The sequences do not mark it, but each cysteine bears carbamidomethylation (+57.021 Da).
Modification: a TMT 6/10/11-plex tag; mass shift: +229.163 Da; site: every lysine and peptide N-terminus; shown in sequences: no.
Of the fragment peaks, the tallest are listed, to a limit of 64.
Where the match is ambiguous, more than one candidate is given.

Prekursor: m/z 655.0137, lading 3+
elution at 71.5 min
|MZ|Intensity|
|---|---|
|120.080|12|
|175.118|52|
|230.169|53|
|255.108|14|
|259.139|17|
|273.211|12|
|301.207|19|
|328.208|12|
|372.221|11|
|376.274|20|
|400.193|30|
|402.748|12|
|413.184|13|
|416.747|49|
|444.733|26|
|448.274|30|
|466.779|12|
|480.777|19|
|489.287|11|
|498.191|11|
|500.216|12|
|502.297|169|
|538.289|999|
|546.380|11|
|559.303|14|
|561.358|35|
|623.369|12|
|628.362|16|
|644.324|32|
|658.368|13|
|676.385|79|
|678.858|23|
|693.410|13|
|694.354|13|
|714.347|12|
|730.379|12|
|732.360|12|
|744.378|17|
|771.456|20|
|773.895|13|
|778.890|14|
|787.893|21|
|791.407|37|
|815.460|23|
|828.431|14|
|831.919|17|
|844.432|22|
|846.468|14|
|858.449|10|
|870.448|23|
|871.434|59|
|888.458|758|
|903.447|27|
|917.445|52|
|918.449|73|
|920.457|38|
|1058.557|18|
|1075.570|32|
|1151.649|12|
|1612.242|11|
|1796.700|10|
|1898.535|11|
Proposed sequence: AFLDRQDPPSMSITR
Est. probability: 0.99
PTMs: only the fixed ones | Formula: C82[13C]4H140N23[15N]O26S | Precursor mass error: -0.2 ppm | Matched intensity: 79% | Bond coverage: 14 of 14 | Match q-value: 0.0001 | Source protein: Ig-like domain-containing protein (AZGP1, A0ABI7WDX1) | Protein positions: 199-213 | Taxon: Felis catus | Observed mass: 1962.019 Da | Order not fixed by the main ion series: none
Marked peaks: 120.080 -> Imm-F, 175.118 -> y1+, 230.169 -> intact tag, 259.139 -> y2-NH3+, 273.211 -> a1+, 301.207 -> b1+, 372.221 -> y3-NH3+, 400.193 -> internal DRQ, 413.184 -> internal PPSM, 416.747 -> b5++, 444.733 -> y8++, 448.274 -> b2+, 480.777 -> b6++, 500.216 -> internal PPSMS, 538.289 -> b7++, 561.358 -> b3+, 644.324 -> y11++, 658.368 -> b4-H2O+, 676.385 -> b4+, 678.858 -> b10++, 694.354 -> y6+, 744.378 -> b11++, 778.890 -> b12-H2O++, 787.893 -> b12++, 791.407 -> y7+, 815.460 -> b5-NH3+, 831.919 -> y14++, 844.432 -> b13++, 870.448 -> y8-H2O+, 871.434 -> y8-NH3+, 888.458 -> y8+, 1075.570 -> b7+

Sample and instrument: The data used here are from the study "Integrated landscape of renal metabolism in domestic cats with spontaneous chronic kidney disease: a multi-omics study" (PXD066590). Sample origin: Felis catus. Conditions of this sample: material: kidney medulla. Digestion was done with trypsin. Measurements were performed with Orbitrap Fusion Lumos as the instrument.